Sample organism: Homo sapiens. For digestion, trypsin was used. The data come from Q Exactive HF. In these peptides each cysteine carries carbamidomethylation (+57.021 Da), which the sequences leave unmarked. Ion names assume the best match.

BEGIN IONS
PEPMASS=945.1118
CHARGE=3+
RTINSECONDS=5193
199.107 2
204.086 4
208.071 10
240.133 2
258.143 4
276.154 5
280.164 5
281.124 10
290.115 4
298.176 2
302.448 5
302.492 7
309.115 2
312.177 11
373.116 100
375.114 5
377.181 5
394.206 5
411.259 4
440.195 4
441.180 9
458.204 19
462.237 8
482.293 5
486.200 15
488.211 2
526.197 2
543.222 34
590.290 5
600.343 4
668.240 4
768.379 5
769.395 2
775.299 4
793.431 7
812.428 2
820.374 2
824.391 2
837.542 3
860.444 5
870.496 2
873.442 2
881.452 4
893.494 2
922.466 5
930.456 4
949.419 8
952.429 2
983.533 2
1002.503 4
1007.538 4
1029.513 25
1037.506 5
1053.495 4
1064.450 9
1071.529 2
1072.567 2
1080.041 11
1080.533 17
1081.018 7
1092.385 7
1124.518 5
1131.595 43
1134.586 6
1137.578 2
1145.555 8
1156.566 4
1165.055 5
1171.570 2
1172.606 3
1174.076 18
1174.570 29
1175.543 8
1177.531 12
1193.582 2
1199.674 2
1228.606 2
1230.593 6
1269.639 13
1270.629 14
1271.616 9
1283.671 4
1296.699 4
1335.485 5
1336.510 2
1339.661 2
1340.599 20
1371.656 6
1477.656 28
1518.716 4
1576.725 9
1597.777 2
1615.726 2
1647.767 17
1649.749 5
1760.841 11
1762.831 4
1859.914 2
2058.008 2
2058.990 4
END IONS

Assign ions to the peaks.
276.154 -> y2 +EK; 462.237 -> y3 +W; 590.290 -> y4 +Q; 820.374 -> y6 +TE; 949.419 -> y7 +E; 1064.450 -> y8 +D; 1177.531 -> y9 +L; 1340.599 -> y10 +Y; 1477.656 -> y11 +H; 1576.725 -> y12 +V; 1647.767 -> y13 +A; 824.391 -> y13++; 1760.841 -> y14 +I; 1859.914 -> y15 +V; 930.456 -> y15++; 2058.008 -> y17 +PT; 1029.513 -> y17++; 1080.041 -> y18++ +T; 1145.555 -> y19++ +M; 1174.076 -> y20++ +G; 1230.593 -> y21++ +I; 258.143 -> y2-H2O; 1071.529 -> y18-NH3++; 1165.055 -> y20-H2O++; 1339.661 -> b13-NH3; 280.164 -> internal PTV-H2O; 290.115 -> internal GMT; 298.176 -> internal PTV; 411.259 -> internal PTVI; 482.293 -> internal PTVIA; 1080.533 -> y18++ iso1; 1174.570 -> y20++ iso1

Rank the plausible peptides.
QNMIGMTPTVIAVHYLDETEQWEK (prob. 90%)

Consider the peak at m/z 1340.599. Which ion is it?
The ion y10 gives the peak at m/z 1340.599; it corresponds to the last 10 residues (YLDETEQWEK), charge 1+.

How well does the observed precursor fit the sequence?
The theoretical m/z is 945.1227, which gives an error of -11.5 ppm.